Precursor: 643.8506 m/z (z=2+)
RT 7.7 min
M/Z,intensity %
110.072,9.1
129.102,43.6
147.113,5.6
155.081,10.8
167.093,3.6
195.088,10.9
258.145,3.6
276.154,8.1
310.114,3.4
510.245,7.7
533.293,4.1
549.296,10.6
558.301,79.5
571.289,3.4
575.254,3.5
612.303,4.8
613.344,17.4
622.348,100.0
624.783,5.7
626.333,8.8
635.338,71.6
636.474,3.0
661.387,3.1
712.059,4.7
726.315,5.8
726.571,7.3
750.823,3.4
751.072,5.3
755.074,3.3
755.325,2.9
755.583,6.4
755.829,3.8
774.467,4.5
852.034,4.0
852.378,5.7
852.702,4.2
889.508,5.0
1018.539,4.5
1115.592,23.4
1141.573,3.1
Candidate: (+43.01)-KPEDIKKEEK (prob. 99%)
Modified residues: carbamylation on the N-terminus
Error: -0.9 ppm
Matched intensity: 50%
Bonds covered: 7 of 9
Protein: Scaffold attachment factor B2 (SAFB2, Q14151)
Observed mass: 1285.687 Da
Explained peaks: 129.102 [y1-H2O], 147.113 [y1], 258.145 [y2-H2O], 276.154 [y2], 533.293 [y4], 549.296 [y9-H2O 2+], 558.301 [y9 2+], 635.338 [precursor-NH3 2+], 661.387 [y5], 774.467 [y6], 1018.539 [y8], 1115.592 [y9]

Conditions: The origin of the sample is Homo sapiens. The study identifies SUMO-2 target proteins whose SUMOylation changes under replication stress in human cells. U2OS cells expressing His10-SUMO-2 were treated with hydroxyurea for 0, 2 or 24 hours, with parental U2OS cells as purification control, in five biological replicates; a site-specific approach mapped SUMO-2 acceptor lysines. The sample: strain: U2OS; treatment: hydroxyurea; time: 24 h; extract: His10-SUMO-2 conjugate purification (denaturing). Peptides were produced with trypsin as the protease. The experiment used HCD for fragmentation.